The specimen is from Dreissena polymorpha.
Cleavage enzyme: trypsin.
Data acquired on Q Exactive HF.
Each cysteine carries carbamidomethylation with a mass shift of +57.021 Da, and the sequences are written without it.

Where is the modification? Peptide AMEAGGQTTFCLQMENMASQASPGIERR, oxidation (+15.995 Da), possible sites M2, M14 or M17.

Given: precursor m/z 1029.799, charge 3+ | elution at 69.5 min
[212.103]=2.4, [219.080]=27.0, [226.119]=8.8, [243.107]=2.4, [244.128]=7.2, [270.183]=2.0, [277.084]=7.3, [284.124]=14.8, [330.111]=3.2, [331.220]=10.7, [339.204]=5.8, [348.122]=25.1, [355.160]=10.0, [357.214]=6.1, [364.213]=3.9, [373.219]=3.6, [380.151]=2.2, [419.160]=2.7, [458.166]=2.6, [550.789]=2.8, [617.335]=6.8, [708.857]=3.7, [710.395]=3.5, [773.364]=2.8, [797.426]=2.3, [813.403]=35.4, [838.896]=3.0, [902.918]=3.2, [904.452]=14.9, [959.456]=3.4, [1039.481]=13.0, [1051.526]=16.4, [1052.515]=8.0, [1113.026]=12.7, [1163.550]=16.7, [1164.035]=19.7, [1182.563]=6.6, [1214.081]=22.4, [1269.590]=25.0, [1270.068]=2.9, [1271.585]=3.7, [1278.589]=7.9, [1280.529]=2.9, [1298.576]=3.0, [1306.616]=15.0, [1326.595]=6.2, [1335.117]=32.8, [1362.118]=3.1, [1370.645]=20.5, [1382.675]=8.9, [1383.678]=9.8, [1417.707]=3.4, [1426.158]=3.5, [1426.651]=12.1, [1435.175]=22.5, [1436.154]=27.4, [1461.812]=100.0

Looking at b2 at 219.080, b3 at 348.122 and y24^2 at 1335.117, the match is with M2, not with M14. Checked against b2 at 219.080, b3 at 348.122 and y24^2 at 1335.117: M2 fits, no fit for M17. The modification is located at M2, i.e. AM(+15.99)EAGGQTTFCLQMENMASQASPGIERR.

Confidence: 0.99
Interpreted peaks: b2 at 219.080; int(GGQ) at 243.107; int(M(+15.99)E) at 277.084; b3-64 at 284.124; b3-18 at 330.111; y2 at 331.220; b3 at 348.122; b4-64 at 355.160; y6^2 at 364.213; b4 at 419.160; b5-18 at 458.166; y10^2 at 550.789; y13^2 at 708.857; y6-17 at 710.395; y14^2 at 773.364; y7-17 at 797.426; y15^2 at 838.896; y16^2 at 902.918; y17^2 at 959.456; y18^2 at 1039.481; y19^2 at 1113.026; y20^2 at 1163.550; y21^2 at 1214.081; y22-17^2 at 1269.590; y23^2 at 1306.616; y24-17^2 at 1326.595; y24^2 at 1335.117; y25-17^2 at 1362.118; y25^2 at 1370.645; y26-18^2 at 1426.158; y26-17^2 at 1426.651; y26^2 at 1435.175